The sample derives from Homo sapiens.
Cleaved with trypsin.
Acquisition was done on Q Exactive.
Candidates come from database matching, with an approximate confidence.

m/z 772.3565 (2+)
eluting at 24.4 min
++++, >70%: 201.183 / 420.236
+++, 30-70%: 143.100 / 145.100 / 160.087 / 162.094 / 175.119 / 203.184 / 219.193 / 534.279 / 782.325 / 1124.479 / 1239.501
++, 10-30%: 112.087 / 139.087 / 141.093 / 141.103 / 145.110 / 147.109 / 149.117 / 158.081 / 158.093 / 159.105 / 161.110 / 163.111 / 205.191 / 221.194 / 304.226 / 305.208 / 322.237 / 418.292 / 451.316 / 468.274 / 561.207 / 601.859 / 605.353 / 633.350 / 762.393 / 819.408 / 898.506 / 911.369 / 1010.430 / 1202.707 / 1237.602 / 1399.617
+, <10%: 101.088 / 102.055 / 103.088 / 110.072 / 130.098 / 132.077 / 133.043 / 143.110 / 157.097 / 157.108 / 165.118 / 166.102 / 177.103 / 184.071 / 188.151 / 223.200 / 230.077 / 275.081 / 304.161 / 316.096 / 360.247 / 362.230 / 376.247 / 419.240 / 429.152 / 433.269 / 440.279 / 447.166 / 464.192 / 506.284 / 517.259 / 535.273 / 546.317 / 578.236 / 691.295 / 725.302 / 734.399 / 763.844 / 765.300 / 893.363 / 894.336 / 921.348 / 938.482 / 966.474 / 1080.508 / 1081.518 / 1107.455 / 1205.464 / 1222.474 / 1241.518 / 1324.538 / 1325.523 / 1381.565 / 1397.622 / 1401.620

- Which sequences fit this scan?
  [iTRAQ8plex]-DNVEGFNC[Carbamidomethyl]ER
ID confidence: firm, 99%

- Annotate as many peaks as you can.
  102.06,imm(E)
112.09,imm(R-NH3)
133.04,imm(C(cam))
157.11,y1-H2O
158.09,y1-NH3
175.12,y1
304.16,y2
420.24,b1
447.17,y3-NH3
464.19,y3
506.28,a2
517.26,b2-NH3
534.28,b2
561.21,y4-NH3
578.24,y4
605.35,a3
633.35,b3
725.30,y5
734.40,a4
762.39,b4
763.84,prec-NH3++
765.30,y6-NH3
782.33,y6
819.41,b5
893.36,y7-H2O
894.34,y7-NH3
911.37,y7
938.48,a6
966.47,b6
1010.43,y8
1107.46,y9-NH3
1124.48,y9

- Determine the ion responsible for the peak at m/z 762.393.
  m/z 762.393 corresponds to b4, i.e. the first 4 residues (DNVE), charge 1+.

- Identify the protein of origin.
  Laminin subunit gamma-1 (LAMC1, P11047), residues 467 to 476.